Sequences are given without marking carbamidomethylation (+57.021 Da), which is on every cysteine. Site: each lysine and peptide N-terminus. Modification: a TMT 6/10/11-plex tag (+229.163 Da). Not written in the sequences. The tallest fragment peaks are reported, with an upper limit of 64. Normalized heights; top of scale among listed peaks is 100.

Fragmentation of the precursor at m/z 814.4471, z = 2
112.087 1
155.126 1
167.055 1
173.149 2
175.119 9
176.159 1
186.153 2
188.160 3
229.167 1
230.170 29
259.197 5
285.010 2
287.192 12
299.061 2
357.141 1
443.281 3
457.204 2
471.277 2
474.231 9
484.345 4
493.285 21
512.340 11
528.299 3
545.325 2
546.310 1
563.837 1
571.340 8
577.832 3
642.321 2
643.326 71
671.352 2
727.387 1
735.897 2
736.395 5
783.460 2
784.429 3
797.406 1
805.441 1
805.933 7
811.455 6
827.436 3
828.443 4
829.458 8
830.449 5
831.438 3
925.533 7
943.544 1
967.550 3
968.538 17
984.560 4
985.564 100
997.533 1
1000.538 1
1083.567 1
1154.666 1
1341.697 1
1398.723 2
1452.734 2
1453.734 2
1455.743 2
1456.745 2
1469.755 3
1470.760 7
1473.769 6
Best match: GPSGDPGKP[+15.9949]GER
Assignment confidence: medium
Lower-ranked matches: n/a
Fragment matches: 175.119 -> y1 | 474.231 -> y4 | 985.564 -> y7 | 493.285 -> y7++ | 1341.697 -> y11 | 671.352 -> y11++ | 287.192 -> b1 | 471.277 -> b3 | 528.299 -> b4 | 643.326 -> b5 | 797.406 -> b7 | 1154.666 -> b8 | 577.832 -> b8++ | 727.387 -> b11++ | 457.204 -> y4-NH3 | 967.550 -> y7-H2O | 968.538 -> y7-NH3 | 1083.567 -> y8-NH3 | 259.197 -> a1 | 443.281 -> a3 | 805.441 -> precursor-H2O++ | 805.933 -> precursor-NH3++ | 357.141 -> internal-PSGD | 512.340 -> internal-PGK | 811.455 -> internal-PGKP[+15.9949]GE | 112.087 -> immonium R-NH3 | 230.170 -> whole tag

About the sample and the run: Sample from Mus musculus. Proteins were cut into peptides with trypsin. The instrument was Q Exactive HF.